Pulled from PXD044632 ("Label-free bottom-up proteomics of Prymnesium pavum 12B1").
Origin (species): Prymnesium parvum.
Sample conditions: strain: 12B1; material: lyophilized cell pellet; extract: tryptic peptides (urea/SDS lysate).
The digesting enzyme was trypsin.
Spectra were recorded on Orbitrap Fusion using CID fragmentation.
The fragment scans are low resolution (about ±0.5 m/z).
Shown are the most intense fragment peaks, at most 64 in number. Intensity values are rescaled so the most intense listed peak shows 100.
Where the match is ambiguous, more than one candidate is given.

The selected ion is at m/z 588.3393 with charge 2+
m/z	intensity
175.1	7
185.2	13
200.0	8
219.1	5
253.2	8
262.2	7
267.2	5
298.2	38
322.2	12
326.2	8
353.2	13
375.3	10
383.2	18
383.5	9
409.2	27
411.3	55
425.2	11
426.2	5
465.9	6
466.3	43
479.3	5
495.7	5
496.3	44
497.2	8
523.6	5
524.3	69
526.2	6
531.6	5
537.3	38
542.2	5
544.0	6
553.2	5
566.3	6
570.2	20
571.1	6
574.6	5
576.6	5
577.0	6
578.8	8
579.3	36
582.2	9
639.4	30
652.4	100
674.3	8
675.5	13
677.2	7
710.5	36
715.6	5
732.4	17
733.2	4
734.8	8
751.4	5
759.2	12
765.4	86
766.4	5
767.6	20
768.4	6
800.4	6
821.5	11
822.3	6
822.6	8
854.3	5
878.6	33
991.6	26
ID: LALLLDAGSFR (confidence 0.99)
PTMs: none | Chemical formula: C54H90N14O15 | Intensity explained: 69% | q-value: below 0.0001 | Taxon: Prymnesium parvum | Precursor neutral mass: 1174.664 Da
Peak labels: 175.1 y1, 185.2 b2, 298.2 b3, 322.2 y2, 383.2 y7²⁺ or a4, 409.2 y3, 411.3 b4, 466.3 y4, 496.3 y9²⁺, 524.3 b5, 537.3 y5, 579.3 parent-H2O²⁺, 639.4 b6, 652.4 y6, 710.5 b7, 765.4 y7, 766.4 y7 13C, 767.6 b8, 878.6 y8, 991.6 y9